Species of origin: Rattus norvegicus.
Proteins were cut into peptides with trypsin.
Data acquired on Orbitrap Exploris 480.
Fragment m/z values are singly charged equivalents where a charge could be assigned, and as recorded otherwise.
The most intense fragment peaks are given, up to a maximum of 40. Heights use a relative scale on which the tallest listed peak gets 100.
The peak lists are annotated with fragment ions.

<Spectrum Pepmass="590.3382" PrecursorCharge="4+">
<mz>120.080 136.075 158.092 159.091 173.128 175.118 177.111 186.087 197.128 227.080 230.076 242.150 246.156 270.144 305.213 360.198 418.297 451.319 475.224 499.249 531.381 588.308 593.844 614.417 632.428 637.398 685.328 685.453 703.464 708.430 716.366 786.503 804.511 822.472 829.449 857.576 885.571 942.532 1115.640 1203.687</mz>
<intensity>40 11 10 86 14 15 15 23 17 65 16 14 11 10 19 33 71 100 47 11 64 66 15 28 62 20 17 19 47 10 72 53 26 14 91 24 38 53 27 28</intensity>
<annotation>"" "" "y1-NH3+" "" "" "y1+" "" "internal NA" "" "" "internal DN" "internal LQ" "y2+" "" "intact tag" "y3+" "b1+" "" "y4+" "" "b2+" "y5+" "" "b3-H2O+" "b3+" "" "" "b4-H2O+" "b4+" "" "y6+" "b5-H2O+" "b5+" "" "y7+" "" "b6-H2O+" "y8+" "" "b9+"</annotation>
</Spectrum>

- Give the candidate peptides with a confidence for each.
  (+304.21)-ILTATVDNANVLLQIDNAR (confident, 99%)

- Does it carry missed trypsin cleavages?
  No missed cleavages.